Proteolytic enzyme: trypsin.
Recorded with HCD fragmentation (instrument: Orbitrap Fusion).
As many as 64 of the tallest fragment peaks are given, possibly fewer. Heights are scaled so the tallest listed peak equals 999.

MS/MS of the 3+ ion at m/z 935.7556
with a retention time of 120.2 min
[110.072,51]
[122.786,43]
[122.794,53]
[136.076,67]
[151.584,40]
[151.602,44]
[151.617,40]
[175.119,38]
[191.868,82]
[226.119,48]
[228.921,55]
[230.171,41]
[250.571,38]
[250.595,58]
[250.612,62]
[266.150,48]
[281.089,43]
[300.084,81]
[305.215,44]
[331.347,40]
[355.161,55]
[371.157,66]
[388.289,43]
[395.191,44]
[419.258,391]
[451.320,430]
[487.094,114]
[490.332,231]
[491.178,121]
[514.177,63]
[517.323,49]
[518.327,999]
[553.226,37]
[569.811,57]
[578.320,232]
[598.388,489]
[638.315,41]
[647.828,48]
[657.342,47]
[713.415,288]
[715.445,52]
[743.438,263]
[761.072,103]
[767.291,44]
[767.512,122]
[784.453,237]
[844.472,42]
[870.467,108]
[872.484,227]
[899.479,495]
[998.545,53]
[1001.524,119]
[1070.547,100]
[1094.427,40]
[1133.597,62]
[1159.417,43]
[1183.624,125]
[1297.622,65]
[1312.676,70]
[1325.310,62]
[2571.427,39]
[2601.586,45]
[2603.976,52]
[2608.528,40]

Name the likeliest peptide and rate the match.
(tmtpro)-NVPQEES(ph)LEDS(ph)DVDADFK(tmtpro), 99%

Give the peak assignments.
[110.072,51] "?"
[122.786,43] "?"
[122.794,53] "?"
[136.076,67] "?"
[151.584,40] "?"
[151.602,44] "?"
[151.617,40] "?"
[175.119,38] "?"
[191.868,82] "?"
[226.119,48] "int(PQ)"
[228.921,55] "?"
[230.171,41] "?"
[250.571,38] "?"
[250.595,58] "?"
[250.612,62] "?"
[266.150,48] "?"
[281.089,43] "int(S(ph)L)"
[300.084,81] "?"
[305.215,44] "cleaved tag"
[331.347,40] "?"
[355.161,55] "int(PQE)"
[371.157,66] "?"
[388.289,43] "?"
[395.191,44] "?"
[419.258,391] "b(1)"
[451.320,430] "y(1)"
[487.094,114] "?"
[490.332,231] "a(2)"
[491.178,121] "?"
[514.177,63] "?"
[517.323,49] "?"
[518.327,999] "b(2)"
[553.226,37] "?"
[569.811,57] "?"
[578.320,232] "?"
[598.388,489] "y(2)"
[638.315,41] "?"
[647.828,48] "?"
[657.342,47] "?"
[713.415,288] "y(3)"
[715.445,52] "a(4)"
[743.438,263] "b(4)"
[761.072,103] "?"
[767.291,44] "?"
[767.512,122] "?"
[784.453,237] "y(4)"
[844.472,42] "?"
[870.467,108] "?"
[872.484,227] "b(5)"
[899.479,495] "y(5)"
[998.545,53] "y(6)"
[1001.524,119] "b(6)"
[1070.547,100] "b(7)-H3PO4"
[1094.427,40] "?"
[1133.597,62] "?"
[1159.417,43] "?"
[1183.624,125] "b(8)-H3PO4"
[1297.622,65] "y(9)-H3PO4"
[1312.676,70] "b(9)-H3PO4"
[1325.310,62] "?"
[2571.427,39] "?"
[2601.586,45] "?"
[2603.976,52] "?"
[2608.528,40] "?"